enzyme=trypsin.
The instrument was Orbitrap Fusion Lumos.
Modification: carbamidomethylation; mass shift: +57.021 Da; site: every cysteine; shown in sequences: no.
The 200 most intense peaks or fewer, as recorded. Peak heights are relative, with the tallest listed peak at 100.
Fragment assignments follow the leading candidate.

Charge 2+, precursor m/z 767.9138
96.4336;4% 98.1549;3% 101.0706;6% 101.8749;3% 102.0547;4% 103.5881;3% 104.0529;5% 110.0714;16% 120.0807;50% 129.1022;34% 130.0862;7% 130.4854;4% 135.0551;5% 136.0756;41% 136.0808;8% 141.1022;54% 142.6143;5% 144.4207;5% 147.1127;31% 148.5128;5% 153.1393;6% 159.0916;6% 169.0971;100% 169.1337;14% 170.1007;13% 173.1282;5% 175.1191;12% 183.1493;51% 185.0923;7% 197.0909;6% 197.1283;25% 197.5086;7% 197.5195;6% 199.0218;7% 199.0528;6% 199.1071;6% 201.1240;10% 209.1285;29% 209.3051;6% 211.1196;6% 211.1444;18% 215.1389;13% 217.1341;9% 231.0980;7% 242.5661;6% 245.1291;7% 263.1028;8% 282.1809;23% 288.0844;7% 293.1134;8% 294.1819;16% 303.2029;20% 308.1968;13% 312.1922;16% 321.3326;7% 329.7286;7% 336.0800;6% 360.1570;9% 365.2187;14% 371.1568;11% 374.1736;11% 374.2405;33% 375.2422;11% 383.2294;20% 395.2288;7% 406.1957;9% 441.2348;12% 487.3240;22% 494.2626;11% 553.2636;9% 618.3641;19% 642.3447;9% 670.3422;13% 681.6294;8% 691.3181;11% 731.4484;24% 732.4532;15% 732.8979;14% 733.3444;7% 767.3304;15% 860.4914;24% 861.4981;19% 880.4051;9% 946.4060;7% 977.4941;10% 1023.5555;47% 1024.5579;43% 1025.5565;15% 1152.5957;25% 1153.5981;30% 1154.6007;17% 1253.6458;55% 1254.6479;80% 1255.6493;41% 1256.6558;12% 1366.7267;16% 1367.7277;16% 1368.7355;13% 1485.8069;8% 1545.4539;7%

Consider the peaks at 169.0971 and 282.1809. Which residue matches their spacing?
Spacing 113.0838 -> leucine or isoleucine (L/I), residue mass 113.0841.

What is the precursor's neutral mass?
Subtract 1.00728 from the m/z and multiply the result by 2: 1533.813 Da.

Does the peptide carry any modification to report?
No modifications to list.

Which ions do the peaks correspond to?
- 102.0547: immonium E
- 104.0529: immonium M
- 129.1022: y1-18
- 130.0862: y1-17
- 136.0756: immonium Y
- 141.1022: a2
- 147.1127: y1
- 169.0971: b2
- 170.1007: b2+i
- 183.1493: internal PI-28
- 197.1283: internal IT-18
- 211.1444: internal PI
- 215.1389: internal IT
- 231.0980: internal TE
- 282.1809: b3
- 293.1134: internal EY
- 294.1819: internal PIT-18
- 303.2029: y3
- 312.1922: internal PIT
- 365.2187: b4-18
- 374.1736: internal ELM
- 374.2405: y4
- 375.2422: y4+i
- 383.2294: b4
- 406.1957: internal YEL
- 441.2348: internal PITE
- 487.3240: y5
- 494.2626: b5-18
- 618.3641: y6
- 731.4484: y7
- 732.4532: y7+i
- 733.3444: internal PITEYE
- 860.4914: y8
- 861.4981: y8+i
- 1023.5555: y9
- 1024.5579: y9+i
- 1025.5565: y9+2i
- 1152.5957: y10
- 1153.5981: y10+i
- 1154.6007: y10+2i
- 1253.6458: y11
- 1254.6479: y11+i
- 1255.6493: y11+2i
- 1256.6558: y11+3i
- 1366.7267: y12
- 1367.7277: y12+i
- 1368.7355: y12+2i

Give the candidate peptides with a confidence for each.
{"APITEYELMIAGVK": "99%"}

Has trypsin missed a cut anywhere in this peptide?
No site was missed.

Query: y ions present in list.
y1, y3, y4, y5, y6, y7, y8, y9, y10, y11 and y12.

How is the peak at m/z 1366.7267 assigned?
That's y12 at m/z 1366.7267, in other words the last 12 residues (ITEYELMIAGVK), charge 1+.

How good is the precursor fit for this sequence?
Calculation gives m/z 767.9129, hence an error of +1.2 ppm.